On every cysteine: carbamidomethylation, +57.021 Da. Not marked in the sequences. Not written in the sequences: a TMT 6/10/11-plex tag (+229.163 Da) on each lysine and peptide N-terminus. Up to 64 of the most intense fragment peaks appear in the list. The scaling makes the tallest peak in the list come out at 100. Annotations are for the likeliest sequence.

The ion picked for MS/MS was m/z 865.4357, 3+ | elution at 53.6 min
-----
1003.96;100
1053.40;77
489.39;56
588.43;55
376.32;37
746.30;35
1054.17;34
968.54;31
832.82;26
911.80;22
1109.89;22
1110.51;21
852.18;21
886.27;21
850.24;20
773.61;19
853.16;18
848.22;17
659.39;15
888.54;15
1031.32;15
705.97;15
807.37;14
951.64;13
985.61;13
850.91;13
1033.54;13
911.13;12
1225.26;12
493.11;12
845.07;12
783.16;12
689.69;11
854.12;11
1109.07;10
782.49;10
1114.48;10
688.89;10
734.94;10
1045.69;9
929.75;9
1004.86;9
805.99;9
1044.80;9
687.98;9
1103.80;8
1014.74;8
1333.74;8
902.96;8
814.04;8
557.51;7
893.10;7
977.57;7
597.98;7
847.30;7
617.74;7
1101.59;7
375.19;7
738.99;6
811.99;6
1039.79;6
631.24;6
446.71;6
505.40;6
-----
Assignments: y1 (376.32), y2 (489.39), y3 (588.43), y4 (659.39), y5 (773.61), y6 (888.54), y8 (1103.80), y10 (1333.74), b6 (886.27), b8 (1114.48), b9^2 (631.24), b10^2 (688.89), b11^2 (746.30), b15^2 (968.54), b16^2 (1003.96), b17^2 (1053.40), b18^2 (1109.89), b13-H2O^2 (845.07), b14^2 or y14^2 (911.80), b7 or y15^2 (985.61)
Peptide: NGHSFNVEFDDSQDNAVLK (99%)
Chemical formula: C107[13C]8H174N28[15N]2O38
Monoisotopic mass: 2593.2814 Da
Intensity explained: 53%
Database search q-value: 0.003
Precursor neutral mass: 2593.285 Da

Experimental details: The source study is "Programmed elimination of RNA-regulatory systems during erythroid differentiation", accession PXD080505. Species in the dataset: Homo sapiens and Mus musculus. Experimental condition: material: sorted blood reticulocytes; method: TMT multiplexed, SPS-MS3 with FAIMS; fraction: BPRP fraction 11. Enzyme: trypsin. For these spectra the fragmentation method was CID. Fragment masses are of low resolution, good to about 0.5 m/z.